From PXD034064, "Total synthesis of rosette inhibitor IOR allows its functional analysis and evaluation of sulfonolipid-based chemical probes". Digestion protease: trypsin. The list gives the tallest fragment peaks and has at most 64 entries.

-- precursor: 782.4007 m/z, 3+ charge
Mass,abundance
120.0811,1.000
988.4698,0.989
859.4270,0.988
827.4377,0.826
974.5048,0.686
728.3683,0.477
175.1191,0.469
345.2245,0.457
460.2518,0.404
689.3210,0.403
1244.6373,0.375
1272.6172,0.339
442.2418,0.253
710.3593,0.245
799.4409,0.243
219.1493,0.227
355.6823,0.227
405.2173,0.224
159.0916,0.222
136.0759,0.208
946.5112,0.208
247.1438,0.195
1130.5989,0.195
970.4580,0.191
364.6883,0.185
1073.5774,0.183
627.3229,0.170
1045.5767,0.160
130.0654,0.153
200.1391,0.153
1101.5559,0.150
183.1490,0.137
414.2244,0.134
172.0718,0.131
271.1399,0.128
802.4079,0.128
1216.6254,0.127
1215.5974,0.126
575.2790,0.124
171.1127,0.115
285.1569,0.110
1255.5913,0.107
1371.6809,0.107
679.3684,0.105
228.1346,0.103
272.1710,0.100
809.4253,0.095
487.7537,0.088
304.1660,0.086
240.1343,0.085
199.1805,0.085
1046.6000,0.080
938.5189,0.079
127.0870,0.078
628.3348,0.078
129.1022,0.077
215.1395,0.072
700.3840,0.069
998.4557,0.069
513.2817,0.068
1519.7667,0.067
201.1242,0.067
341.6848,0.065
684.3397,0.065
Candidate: RGLDANTVFVGNIEGLNDDAVR
Confidence: confident
Lower-ranked matches: none found
PTMs: none | Formula: C99H161N31O35 | Calculated monoisotopic mass: 2344.1771 Da | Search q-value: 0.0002 | Measured neutral mass: 2344.180 Da | Stretches of unproven order: R1-D4, A20-V21
Interpreted peaks: Imm-F at 120.0811; internal GL at 171.1127; internal GN at 172.0718; y1 at 175.1191; internal NI-CO at 200.1391; internal TV at 201.1242; internal VF-CO at 219.1493; internal NI at 228.1346; internal VF at 247.1438; internal VGN at 271.1399; internal GNI at 285.1569; internal FVG at 304.1660; y3 at 345.2245; b7-H2O++ at 355.6823; b7++ at 364.6883; b8-H2O++ at 405.2173; b8++ at 414.2244; b4 at 442.2418; y4 at 460.2518; b9++ at 487.7537; b5 at 513.2817; y5 at 575.2790; b6 at 627.3229; b13++ at 679.3684; y6 at 689.3210; b7-H2O at 710.3593; b7 at 728.3683; a8 at 799.4409; y7 at 802.4079; b8 at 827.4377; y8 at 859.4270; a9 at 946.5112; y9-H2O at 970.4580; b9 at 974.5048; y9 at 988.4698; a10 at 1045.5767; b10 at 1073.5774; y10 at 1101.5559; b11 at 1130.5989; y11 at 1215.5974; b12 at 1244.6373; y12-NH3 at 1255.5913; y12 at 1272.6172; y13 at 1371.6809